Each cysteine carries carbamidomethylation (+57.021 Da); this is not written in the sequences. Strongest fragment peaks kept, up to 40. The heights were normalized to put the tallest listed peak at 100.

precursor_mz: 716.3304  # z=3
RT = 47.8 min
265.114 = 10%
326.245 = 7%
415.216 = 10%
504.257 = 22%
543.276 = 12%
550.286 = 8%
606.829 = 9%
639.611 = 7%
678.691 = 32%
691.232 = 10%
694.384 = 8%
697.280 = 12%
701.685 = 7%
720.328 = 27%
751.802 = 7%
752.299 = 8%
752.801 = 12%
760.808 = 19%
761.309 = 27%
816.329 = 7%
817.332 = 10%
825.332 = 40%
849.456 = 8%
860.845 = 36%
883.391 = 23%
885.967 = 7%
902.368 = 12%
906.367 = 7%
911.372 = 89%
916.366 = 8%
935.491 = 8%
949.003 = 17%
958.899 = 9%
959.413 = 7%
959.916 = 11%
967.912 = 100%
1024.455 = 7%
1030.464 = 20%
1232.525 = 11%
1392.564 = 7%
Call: VILTAEQCSDFYSEHYGK
Confidence in the match: 99%
Formula: C95H139N23O32S | Theoretical neutral mass: 2145.9677 Da | Precursor error: +0.8 ppm
Labelled peaks:
265.114 = 10% none
326.245 = 7% b3
415.216 = 10% internal LTAE
504.257 = 22% y4
543.276 = 12% none
550.286 = 8% none
606.829 = 9% none
639.611 = 7% none
678.691 = 32% none
691.232 = 10% none
694.384 = 8% none
697.280 = 12% none
701.685 = 7% none
720.328 = 27% y6
751.802 = 7% y12-H2O++
752.299 = 8% y12-NH3++
752.801 = 12% y12-NH3++ isotope
760.808 = 19% y12++
761.309 = 27% y12++ isotope
816.329 = 7% y13-H2O++
817.332 = 10% none
825.332 = 40% y13++
849.456 = 8% none
860.845 = 36% y14++
883.391 = 23% y7
885.967 = 7% none
902.368 = 12% y15-H2O++
906.367 = 7% none
911.372 = 89% y15++
916.366 = 8% none
935.491 = 8% none
949.003 = 17% none
958.899 = 9% y16-H2O++
959.413 = 7% y16-NH3++
959.916 = 11% y16-NH3++ isotope
967.912 = 100% y16++
1024.455 = 7% y17++
1030.464 = 20% y8
1232.525 = 11% y10
1392.564 = 7% y11

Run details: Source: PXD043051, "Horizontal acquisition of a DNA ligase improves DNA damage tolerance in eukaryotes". Species sampled: Adineta vaga. Conditions of this sample: material: whole animal soluble protein extract. Protease used: trypsin. The instrument was timsTOF Pro.